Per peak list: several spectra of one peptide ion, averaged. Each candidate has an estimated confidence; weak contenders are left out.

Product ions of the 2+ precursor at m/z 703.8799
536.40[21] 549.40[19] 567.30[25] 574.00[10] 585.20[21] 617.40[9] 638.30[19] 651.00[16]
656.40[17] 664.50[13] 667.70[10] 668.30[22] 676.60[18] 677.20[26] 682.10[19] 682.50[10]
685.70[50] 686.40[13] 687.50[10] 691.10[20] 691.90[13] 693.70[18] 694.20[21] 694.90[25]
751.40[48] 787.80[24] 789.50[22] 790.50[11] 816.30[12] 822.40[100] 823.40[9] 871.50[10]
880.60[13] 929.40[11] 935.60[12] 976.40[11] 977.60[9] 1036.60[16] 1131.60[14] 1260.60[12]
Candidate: ELQTLASQFLEK
Match confidence: secure
Modified residues: none
Elemental formula: C63H103N15O21
Monoisotopic mass: 1405.7453 Da
Matched intensity: 47%
Cleavages seen: 8 of 11
Protein match: Pre-mRNA-processing ATP-dependent RNA helicase prp11 (prp11, Q9P7C7)
Species: Schizosaccharomyces pombe
Order not shown by the fragments: E1-Q3, F9-L10
Interpreted peaks: 536.40 [y(4)+] | 664.50 [y(5)+] | 751.40 [y(6)+] | 822.40 [y(7)+] | 935.60 [y(8)+] | 1036.60 [y(9)+] | 585.20 [b(5)+] | 656.40 [b(6)+] | 871.50 [b(8)+] | 1131.60 [b(10)+] | 1260.60 [b(11)+] | 567.30 [b(5)-H2O+] | 638.30 [b(6)-H2O+] | 694.90 [precursor-H2O++] | 823.40 [y(7)+ 13C]

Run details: The sample comes from Schizosaccharomyces pombe. Fragment ions were generated by CID. Fragment tolerance: 0.5 m/z.